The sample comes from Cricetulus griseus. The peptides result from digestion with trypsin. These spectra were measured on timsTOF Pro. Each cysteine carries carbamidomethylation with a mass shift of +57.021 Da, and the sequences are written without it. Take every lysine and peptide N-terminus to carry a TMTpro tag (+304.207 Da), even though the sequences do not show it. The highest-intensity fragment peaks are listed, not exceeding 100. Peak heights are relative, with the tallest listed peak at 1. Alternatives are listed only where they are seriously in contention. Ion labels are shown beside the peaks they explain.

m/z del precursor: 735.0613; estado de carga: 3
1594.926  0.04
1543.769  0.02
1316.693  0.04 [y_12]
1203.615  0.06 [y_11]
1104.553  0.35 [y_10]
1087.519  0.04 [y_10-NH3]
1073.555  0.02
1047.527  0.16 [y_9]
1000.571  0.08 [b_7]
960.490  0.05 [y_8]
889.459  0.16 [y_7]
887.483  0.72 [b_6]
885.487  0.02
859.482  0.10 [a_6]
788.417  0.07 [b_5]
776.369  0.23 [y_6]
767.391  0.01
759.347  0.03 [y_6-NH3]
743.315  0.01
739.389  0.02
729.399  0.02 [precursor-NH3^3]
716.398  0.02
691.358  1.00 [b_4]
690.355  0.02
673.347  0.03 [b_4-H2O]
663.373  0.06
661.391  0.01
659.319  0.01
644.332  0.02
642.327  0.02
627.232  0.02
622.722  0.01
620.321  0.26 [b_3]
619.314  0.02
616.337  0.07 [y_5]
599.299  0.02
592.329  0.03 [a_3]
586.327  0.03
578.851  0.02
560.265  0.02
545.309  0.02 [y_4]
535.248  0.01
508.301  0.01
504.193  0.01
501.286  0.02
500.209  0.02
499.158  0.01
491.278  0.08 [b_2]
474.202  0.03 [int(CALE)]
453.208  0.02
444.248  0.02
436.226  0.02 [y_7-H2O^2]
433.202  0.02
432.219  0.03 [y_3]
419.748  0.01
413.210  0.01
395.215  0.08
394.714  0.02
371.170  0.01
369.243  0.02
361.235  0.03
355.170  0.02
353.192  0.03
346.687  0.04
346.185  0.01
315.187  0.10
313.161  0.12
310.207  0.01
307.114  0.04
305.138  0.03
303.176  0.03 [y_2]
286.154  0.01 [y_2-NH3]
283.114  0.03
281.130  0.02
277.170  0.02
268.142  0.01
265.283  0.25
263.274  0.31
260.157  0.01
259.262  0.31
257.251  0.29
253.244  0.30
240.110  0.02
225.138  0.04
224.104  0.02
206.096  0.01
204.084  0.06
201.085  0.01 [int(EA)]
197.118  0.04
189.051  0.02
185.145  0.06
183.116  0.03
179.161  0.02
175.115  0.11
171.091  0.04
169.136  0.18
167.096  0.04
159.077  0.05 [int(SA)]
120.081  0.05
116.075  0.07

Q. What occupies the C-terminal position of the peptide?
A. The residue is arginine (R).

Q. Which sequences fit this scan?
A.
1. GEEAPVIVGSALCALEQR (confidence 0.99)

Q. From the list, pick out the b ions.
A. b2, b3, b4, b5, b6 and b7.

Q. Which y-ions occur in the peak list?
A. y2, y3, y4, y5, y6, y7, y8, y9, y10, y11 and y12.